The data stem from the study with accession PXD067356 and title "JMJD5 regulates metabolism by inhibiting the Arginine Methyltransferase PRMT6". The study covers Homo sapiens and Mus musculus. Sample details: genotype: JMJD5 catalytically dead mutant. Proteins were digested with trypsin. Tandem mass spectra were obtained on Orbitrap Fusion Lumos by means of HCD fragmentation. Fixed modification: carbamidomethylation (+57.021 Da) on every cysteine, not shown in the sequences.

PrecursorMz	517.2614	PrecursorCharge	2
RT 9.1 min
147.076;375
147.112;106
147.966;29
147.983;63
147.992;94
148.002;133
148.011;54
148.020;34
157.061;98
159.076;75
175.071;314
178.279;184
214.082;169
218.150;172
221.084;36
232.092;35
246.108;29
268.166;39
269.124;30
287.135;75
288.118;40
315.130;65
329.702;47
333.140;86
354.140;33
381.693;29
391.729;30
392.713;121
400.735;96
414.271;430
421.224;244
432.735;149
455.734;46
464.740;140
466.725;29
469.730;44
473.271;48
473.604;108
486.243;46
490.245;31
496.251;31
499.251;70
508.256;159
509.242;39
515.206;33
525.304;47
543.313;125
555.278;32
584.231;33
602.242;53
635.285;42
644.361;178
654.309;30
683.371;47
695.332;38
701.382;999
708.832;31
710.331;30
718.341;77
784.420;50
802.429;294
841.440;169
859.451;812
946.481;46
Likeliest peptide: SSGTGTEPVAK, probability 99%
Calculated mass: 1032.5088 Da
Precursor error: -0.5 ppm
Intensity explained: 74%
Cleavages seen: 9 of 10
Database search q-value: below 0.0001
Taxon: Homo sapiens
Observed mass: 1032.508 Da
Residues whose order the peaks leave open: P8-V9
Fragment assignments:
147.076;375 a2
147.112;106 y1
147.966;29 ?
147.983;63 ?
147.992;94 ?
148.002;133 ?
148.011;54 ?
148.020;34 ?
157.061;98 b2-H2O
159.076;75 int GT
175.071;314 b2
178.279;184 ?
214.082;169 b3-H2O
218.150;172 y2
221.084;36 ?
232.092;35 b3
246.108;29 int SGT
268.166;39 int PVA
269.124;30 ?
287.135;75 ?
288.118;40 int GTE
315.130;65 b4-H2O
329.702;47 ?
333.140;86 b4
354.140;33 ?
381.693;29 ?
391.729;30 ?
392.713;121 y8-H2O²⁺
400.735;96 ?
414.271;430 y4
421.224;244 y9-H2O²⁺
432.735;149 ?
455.734;46 ?
464.740;140 y10-H2O²⁺
466.725;29 ?
469.730;44 ?
473.271;48 ?
473.604;108 ?
486.243;46 ?
490.245;31 ?
496.251;31 ?
499.251;70 ?
508.256;159 p-H2O²⁺
509.242;39 ?
515.206;33 ?
525.304;47 y5-H2O
543.313;125 y5
555.278;32 ?
584.231;33 ?
602.242;53 b7-H2O
635.285;42 ?
644.361;178 y6
654.309;30 ?
683.371;47 y7-H2O
695.332;38 ?
701.382;999 y7
708.832;31 ?
710.331;30 ?
718.341;77 ?
784.420;50 y8-H2O
802.429;294 y8
841.440;169 y9-H2O
859.451;812 y9
946.481;46 y10